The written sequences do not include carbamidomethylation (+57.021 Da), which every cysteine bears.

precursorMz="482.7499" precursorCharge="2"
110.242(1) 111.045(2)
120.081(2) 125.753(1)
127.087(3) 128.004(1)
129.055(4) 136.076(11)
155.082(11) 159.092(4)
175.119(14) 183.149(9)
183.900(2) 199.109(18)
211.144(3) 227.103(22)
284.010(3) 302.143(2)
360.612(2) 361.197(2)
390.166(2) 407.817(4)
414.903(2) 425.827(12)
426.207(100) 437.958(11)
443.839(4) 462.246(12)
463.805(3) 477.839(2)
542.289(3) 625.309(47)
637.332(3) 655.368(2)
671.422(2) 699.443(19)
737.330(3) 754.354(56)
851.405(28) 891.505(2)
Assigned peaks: 175.12 y1+ +R; 361.20 y2+ +W; 462.25 y3+ +T; 625.31 y4+ +Y; 754.35 y5+ +E; 851.41 y6+ +P; 426.21 y6++; 211.14 b2+ +LP; 737.33 y5-NH3+; 183.15 a2+; 199.11 int PE-CO; 227.10 int PE; 390.17 int PEY; 136.08 imm. Y; 159.09 imm. W
Rank 1: LPEYTWR
Certainty: 99%
PTMs: none
Molecular formula: C46H65N11O12
Calculated monoisotopic mass: 963.4814 Da
Matched intensity: 76%
Backbone bonds with an ion: 6 of 6
Protein match: TNFAIP3-interacting protein 1 (TNIP1, Q15025)
Residues: 593-599
Species: Homo sapiens
Observed mass: 963.485 Da

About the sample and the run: The specimen is from Homo sapiens. The peptide ions were fragmented by HCD.